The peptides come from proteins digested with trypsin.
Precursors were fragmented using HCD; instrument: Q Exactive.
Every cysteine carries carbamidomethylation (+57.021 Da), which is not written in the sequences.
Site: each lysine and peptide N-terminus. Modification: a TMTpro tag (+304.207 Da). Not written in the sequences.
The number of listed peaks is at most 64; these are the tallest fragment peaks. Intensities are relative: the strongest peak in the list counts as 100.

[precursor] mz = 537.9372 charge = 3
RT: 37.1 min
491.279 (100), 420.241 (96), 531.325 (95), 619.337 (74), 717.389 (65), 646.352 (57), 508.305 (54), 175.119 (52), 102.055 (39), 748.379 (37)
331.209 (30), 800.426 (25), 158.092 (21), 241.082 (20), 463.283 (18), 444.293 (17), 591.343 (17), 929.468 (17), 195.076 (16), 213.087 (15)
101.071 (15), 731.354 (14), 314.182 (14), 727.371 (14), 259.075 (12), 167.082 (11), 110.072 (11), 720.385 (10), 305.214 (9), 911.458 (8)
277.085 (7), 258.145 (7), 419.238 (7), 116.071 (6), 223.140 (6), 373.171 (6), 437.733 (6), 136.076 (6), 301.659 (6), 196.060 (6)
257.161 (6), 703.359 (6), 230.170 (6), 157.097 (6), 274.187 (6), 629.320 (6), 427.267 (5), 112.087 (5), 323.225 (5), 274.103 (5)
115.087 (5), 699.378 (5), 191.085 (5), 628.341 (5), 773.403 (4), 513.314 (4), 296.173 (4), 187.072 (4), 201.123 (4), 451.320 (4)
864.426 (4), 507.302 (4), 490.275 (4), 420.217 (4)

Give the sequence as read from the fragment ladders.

The precursor ion at m/z 537.9372 carries charge 3+, so its neutral mass is 1610.790 Da.

y ladder, starting at 19.018 for water plus a proton, read from the C-terminus:
y1 175.119: +156.101 = R
y2 274.187: +99.068 = V
y3 331.209: +57.022 = G
y4 444.293: +113.084 = L/I
y5 531.325: +87.032 = S
y6 646.352: +115.027 = D
y7 717.389: +71.037 = A
y8 864.426: +147.037 = M(+15.99)
Mass difference, last y ion to MH+: 747.37 = a stretch that the mass alone does not identify

The b ladder begins at 1.007 (a proton) and is read from the N-terminus:
b1 420.241: +419.234 = D with the terminal +304.21
b2 491.279: +71.038 = A
b3 619.337: +128.058 = Q
b4 748.379: +129.042 = E

matched_peptide = DAQEM[+15.9949]ADSLGVR; calculated_mass = 1610.789 Da. Telling L from I takes more than these masses.

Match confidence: 0.99
Interpreted peaks: 101.07 -> immonium Q; 102.06 -> immonium E; 112.09 -> immonium R-NH3; 157.10 -> int(GV); 158.09 -> y1-NH3; 175.12 -> y1; 187.07 -> int(AD); 201.12 -> int(SL); 257.16 -> y2-NH3; 258.15 -> int(SLG); 259.08 -> int(EM[+15.9949]-H2O); 274.10 -> int(ADS); 274.19 -> y2; 277.09 -> int(EM[+15.9949]); 305.21 -> intact tag; 314.18 -> y3-NH3; 331.21 -> y3; 373.17 -> int(DSLG); 420.24 -> b1; 427.27 -> y4-NH3; 444.29 -> y4; 463.28 -> a2; 491.28 -> b2; 513.31 -> y5-H2O; 531.33 -> y5; 591.34 -> a3; 619.34 -> b3; 628.34 -> y6-H2O; 629.32 -> y6-NH3; 646.35 -> y6; 699.38 -> y7-H2O; 717.39 -> y7; 720.39 -> a4; 731.35 -> b4-NH3; 748.38 -> b4; 800.43 -> y8-CH4SO; 864.43 -> y8; 929.47 -> y9-CH4SO